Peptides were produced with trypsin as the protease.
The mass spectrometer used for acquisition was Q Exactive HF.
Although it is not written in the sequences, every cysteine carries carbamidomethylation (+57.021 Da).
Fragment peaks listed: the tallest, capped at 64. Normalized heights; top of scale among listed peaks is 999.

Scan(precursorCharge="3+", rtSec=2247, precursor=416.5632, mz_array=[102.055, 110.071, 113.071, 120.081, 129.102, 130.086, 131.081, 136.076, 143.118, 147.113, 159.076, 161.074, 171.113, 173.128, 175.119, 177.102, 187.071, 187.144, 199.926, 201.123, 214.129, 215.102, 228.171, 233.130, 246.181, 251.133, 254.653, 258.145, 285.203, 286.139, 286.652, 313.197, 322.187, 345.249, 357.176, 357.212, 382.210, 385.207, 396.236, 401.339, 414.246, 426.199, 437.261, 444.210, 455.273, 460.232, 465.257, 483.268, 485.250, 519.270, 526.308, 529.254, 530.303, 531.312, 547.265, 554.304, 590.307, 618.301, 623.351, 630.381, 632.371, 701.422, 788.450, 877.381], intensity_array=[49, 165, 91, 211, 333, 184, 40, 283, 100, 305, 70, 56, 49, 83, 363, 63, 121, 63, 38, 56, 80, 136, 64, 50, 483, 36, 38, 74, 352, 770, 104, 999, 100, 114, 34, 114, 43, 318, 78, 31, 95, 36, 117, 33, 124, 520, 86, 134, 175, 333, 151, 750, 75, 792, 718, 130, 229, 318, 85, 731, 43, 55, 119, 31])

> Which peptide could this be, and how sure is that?
RGVM[Oxidation]SAVDAVVK
Confidence: 0.99

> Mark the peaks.
147.113 is y1, 246.181 is y2, 345.249 is y3, 173.128 is y3²⁺, 531.312 is y5, 630.381 is y6, 701.422 is y7, 788.450 is y8, 214.129 is b2, 313.197 is b3, 460.232 is b4, 547.265 is b5, 618.301 is b6, 129.102 is y1-H2O, 130.086 is y1-NH3, 228.171 is y2-H2O, 396.236 is b4-CH4SO, 483.268 is b5-CH4SO, 529.254 is b5-H2O, 554.304 is b6-CH4SO, 285.203 is a3, 519.270 is a5, 590.307 is a6, 131.081 is int. SA-CO, 143.118 is int. AV-CO, 159.076 is int. SA, 171.113 is int. AV, 187.071 is int. DA, 215.102 is int. VD, 258.145 is int. SAV, 286.139 is int. AVD, 357.176 is int. AVDA, 385.207 is int. VDAV

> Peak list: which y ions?
y1, y2, y3, y5, y6, y7 and y8.